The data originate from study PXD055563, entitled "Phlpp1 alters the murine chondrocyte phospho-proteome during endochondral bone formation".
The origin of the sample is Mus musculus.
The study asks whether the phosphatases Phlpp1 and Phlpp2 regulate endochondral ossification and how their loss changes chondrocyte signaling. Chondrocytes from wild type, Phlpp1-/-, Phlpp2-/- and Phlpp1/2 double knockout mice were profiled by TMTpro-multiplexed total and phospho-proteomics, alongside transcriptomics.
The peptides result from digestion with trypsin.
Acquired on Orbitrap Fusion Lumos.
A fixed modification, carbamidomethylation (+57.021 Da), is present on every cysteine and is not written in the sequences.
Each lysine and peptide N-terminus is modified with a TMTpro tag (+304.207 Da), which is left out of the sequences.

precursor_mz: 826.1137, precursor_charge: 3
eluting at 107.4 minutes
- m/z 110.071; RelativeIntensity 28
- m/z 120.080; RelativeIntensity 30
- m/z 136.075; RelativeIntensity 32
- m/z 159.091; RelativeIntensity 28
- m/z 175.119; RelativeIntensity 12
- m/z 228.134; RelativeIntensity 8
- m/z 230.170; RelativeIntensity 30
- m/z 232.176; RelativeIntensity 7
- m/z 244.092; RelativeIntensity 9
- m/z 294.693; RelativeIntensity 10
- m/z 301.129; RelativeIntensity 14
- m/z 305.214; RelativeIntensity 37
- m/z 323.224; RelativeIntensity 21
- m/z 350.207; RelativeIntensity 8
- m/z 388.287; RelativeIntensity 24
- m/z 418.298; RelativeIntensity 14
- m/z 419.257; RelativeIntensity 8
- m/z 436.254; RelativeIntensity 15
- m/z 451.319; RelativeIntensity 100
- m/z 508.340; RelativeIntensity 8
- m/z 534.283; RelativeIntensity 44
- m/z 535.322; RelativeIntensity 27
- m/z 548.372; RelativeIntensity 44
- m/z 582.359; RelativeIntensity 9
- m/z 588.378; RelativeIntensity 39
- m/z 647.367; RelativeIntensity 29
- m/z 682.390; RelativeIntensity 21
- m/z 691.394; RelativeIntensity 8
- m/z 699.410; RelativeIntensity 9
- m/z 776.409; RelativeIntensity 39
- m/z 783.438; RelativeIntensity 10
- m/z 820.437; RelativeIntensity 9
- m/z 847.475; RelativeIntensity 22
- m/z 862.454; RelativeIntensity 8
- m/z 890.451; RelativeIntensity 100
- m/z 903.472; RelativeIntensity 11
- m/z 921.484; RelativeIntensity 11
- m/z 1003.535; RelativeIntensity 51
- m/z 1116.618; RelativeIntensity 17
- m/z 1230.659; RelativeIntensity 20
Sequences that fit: {"NDIENILNWNVMQHK": "99%"}
Chemical formula: C97[13C]14H176N26[15N]4O31S; Precursor error: +0.1 ppm; Backbone bonds with an ion: 11 of 14; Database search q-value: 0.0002; From protein: Cytoplasmic aconitate hydratase (Aco1, P28271); Residues: 58-72
Fragment ions:
890.45	b5
451.32	y1
1003.54	b6
534.28	b2
588.38	y2
776.41	b4
305.21	whole tag
647.37	b3
110.07	immonium H
159.09	immonium W
847.48	y4
1230.66	b8
1116.62	b7
301.13	int NW
294.69	y2++
699.41	y3-NH3
820.44	prec-NH3+++
244.09	int EN
862.45	a5
419.26	b1
228.13	int NI
350.21	y3-NH3++